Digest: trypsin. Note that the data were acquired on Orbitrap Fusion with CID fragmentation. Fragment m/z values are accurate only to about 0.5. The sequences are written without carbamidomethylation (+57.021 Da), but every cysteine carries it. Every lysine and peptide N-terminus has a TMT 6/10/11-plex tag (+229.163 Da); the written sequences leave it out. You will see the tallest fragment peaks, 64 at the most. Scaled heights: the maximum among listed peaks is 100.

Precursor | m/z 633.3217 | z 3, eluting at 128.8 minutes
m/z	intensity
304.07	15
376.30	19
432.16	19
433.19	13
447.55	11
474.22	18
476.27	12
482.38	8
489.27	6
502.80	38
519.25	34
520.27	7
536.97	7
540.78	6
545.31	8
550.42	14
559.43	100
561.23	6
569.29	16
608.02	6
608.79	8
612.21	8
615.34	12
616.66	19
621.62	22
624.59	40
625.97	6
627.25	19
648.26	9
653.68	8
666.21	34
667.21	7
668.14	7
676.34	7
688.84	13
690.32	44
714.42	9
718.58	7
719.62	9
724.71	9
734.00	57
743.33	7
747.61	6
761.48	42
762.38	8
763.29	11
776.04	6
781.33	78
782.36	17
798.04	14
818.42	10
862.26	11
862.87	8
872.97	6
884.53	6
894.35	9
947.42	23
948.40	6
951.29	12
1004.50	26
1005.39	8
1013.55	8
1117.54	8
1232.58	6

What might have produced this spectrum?
IMSSIGEGIDFSQER
Assignment confidence: very high

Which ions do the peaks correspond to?
559.43: b_9^2
781.33: y_6
734.00: b_12^2
690.32: b_11^2
761.48: b_5
502.80: b_8^2
519.25: y_4
666.21: y_5
1004.50: b_8
947.42: b_7
616.66: b_10^2 or y_11-H2O^2
432.16: y_3
627.25: precursor-H2O^3
474.22: b_2 or b_7^2
782.36: y_6 iso1
569.29: y_10^2
304.07: y_2
550.42: b_9-H2O^2
798.04: b_13^2
476.27: y_8^2
951.29: y_8
763.29: y_6-H2O
862.26: b_14^2
447.55: y_7^2
818.42: b_6
648.26: b_4
894.35: y_7
1005.39: b_8 iso1
762.38: b_5 iso1
1117.54: b_9
520.27: y_4 iso1
743.33: b_5-H2O
667.21: y_5 iso1
948.40: b_7 iso1
540.78: y_9^2
561.23: b_3
625.97: y_11^2
1232.58: b_10

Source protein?
Ankyrin repeat and SAM domain-containing protein 1A (ANKS1A, Q92625), residues 674 to 688.